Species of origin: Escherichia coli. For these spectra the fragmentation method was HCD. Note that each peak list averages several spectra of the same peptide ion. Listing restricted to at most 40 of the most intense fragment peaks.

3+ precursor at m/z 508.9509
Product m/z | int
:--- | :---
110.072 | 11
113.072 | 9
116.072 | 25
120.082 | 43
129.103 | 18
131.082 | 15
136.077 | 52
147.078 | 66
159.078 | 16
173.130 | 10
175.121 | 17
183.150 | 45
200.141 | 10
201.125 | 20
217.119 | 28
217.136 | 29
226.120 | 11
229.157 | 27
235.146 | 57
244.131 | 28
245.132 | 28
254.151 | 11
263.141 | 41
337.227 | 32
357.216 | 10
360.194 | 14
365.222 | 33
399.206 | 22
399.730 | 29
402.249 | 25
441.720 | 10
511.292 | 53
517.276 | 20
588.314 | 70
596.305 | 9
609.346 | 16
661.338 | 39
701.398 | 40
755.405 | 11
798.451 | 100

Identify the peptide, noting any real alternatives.
GTIDLNLPLADNLR
Confidence: confident, 99%

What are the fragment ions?
131.082  a2
159.078  b2
175.121  y1
254.151  b3-H2O
399.730  y7²⁺
402.249  y3
517.276  y4
588.314  y5
596.305  b6-H2O
701.398  y6
798.451  y7

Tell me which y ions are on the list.
y1, y3, y4, y5, y6 and y7.

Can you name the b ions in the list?
b2.